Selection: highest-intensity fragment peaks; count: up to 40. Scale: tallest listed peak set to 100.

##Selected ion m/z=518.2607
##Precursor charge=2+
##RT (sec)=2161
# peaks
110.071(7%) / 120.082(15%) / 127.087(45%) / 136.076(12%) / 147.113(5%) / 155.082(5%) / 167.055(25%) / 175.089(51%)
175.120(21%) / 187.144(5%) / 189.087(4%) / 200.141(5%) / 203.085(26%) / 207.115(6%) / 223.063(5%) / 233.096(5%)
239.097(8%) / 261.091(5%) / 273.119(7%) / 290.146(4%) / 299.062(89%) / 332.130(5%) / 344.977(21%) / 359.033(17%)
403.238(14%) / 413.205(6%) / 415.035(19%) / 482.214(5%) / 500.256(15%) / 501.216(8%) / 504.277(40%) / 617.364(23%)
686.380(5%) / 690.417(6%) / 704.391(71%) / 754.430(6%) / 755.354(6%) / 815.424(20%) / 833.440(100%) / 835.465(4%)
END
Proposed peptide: AMESLTLDR [99%]
Modified residues: none
Molecular formula: C42H74N12O16S
Calculated monoisotopic mass: 1034.5066 Da
Bonds covered: 7 of 8
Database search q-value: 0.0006
Residues the ladder does not order: A1-M2
Peaks accounted for: 175.089 (a2), 175.120 (y1), 203.085 (b2), 233.096 (internal ME-28), 261.091 (internal ME), 273.119 (y2-17), 290.146 (y2), 332.130 (b3), 403.238 (y3), 504.277 (y4), 617.364 (y5), 686.380 (y6-18), 704.391 (y6), 815.424 (y7-18), 833.440 (y7)

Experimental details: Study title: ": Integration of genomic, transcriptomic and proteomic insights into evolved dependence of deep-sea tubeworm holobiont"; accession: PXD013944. Recorded for this sample: organism: Paraescarpia echinospica with endosymbiont; material: trophosome; setting: deep-sea cold seep. Protease used: trypsin. For these measurements the instrument was LTQ Orbitrap.